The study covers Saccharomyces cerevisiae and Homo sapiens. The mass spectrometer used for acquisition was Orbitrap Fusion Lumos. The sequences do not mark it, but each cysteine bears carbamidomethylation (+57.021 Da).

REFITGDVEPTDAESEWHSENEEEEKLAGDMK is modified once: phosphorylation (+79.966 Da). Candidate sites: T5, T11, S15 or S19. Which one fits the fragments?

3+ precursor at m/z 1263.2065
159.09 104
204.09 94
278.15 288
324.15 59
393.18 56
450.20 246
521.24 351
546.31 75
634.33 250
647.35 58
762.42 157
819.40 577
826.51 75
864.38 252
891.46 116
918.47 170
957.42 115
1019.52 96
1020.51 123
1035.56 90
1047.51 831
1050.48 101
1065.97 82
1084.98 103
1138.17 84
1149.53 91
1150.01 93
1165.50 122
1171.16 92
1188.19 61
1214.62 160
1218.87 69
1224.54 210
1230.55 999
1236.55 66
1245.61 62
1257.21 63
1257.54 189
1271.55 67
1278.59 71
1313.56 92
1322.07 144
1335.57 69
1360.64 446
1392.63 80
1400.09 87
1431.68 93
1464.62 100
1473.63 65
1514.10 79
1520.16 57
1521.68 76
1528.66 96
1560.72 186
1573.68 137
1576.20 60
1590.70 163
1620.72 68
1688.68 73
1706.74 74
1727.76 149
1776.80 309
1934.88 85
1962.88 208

b18 2+ at 1050.48, b16 at 1776.80 and b17 at 1962.88 can be matched with the modification on S19, but not with it on S15. The modification must be on S19, not on T11, to fit b12 at 1360.64, b16 at 1776.80 and b17 at 1962.88. Putting the modification on S19 matches b7 at 819.40, b9 at 1047.51 and b12 at 1360.64; putting it on T5 does not. The modification resides on S19; written in full, REFITGDVEPTDAESEWHS[Phospho]ENEEEEKLAGDMK.

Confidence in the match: 99%
Interpreted peaks:
159.09	immonium W
278.15	y2
324.15	internal WH
393.18	y3
450.20	y4
521.24	y5
546.31	b4
634.33	y6
647.35	b5
762.42	y7
819.40	b7
864.38	y15-H3PO4 2+
891.46	y8
918.47	b8
957.42	y16-H3PO4 2+
1019.52	a9
1020.51	y9
1047.51	b9
1050.48	b18 2+
1084.98	b19-H3PO4 2+
1165.50	y20-H3PO4 2+
1230.55	prec-H3PO4 3+
1245.61	b11
1257.21	prec-H2O 3+
1257.54	prec-NH3 3+
1278.59	y11
1322.07	y23-H3PO4 2+
1335.57	b23-H3PO4 2+
1360.64	b12
1392.63	y12
1400.09	b24-H3PO4 2+
1431.68	b13
1464.62	b25-H3PO4 2+
1521.68	y13
1528.66	b26-H3PO4 2+
1560.72	b14
1590.70	y14-H3PO4
1620.72	b28-H3PO4 2+
1688.68	y14
1706.74	b30-H3PO4 2+
1727.76	y15-H3PO4
1776.80	b16
1934.88	a17
1962.88	b17